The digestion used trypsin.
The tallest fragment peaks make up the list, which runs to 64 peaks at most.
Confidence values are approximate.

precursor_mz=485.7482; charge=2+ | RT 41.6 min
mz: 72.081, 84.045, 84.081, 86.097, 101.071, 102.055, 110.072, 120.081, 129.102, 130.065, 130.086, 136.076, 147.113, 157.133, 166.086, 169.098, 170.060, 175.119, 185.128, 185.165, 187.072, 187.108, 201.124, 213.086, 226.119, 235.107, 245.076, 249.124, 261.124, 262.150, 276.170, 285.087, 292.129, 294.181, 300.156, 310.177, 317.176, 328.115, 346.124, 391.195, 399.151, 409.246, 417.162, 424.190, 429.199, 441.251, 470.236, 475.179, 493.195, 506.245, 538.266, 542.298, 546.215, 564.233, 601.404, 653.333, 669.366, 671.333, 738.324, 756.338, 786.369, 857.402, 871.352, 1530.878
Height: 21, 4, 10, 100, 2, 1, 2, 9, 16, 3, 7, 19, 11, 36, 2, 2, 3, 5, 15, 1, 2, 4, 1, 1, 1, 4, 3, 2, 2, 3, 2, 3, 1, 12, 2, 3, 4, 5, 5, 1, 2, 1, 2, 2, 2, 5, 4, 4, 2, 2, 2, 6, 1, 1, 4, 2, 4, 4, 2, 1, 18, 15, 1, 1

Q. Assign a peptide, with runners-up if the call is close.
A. LADETFFK (prob. 99%)

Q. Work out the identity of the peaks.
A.
84.045 → E-H2O immonium
84.081 → K-NH3 immonium
86.097 → L/I immonium
102.055 → E immonium
120.081 → F immonium
129.102 → y1-H2O+
130.086 → y1-NH3+
147.113 → y1+
157.133 → a2+
185.128 → b2+
187.072 → internal-AD
245.076 → internal-DE
249.124 → internal-TF
276.170 → y2-H2O+
294.181 → y2+
300.156 → b3+
328.115 → internal-DET-H2O
346.124 → internal-DET
417.162 → internal-ADET
429.199 → b4+
441.251 → y3+
493.195 → internal-DETF
542.298 → y4+
653.333 → y5-H2O+
671.333 → y5+
786.369 → y6+
857.402 → y7+

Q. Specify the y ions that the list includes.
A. y1, y2, y3, y4, y5, y6 and y7.

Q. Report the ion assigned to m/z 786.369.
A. m/z 786.369 is y6+: the last 6 residues (DETFFK), charge 1+.

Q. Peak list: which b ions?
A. b2, b3 and b4.

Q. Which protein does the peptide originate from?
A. Calcium-binding protein cnx1 (SMACR_04852, A0A8S8ZU24), residues 438 to 445.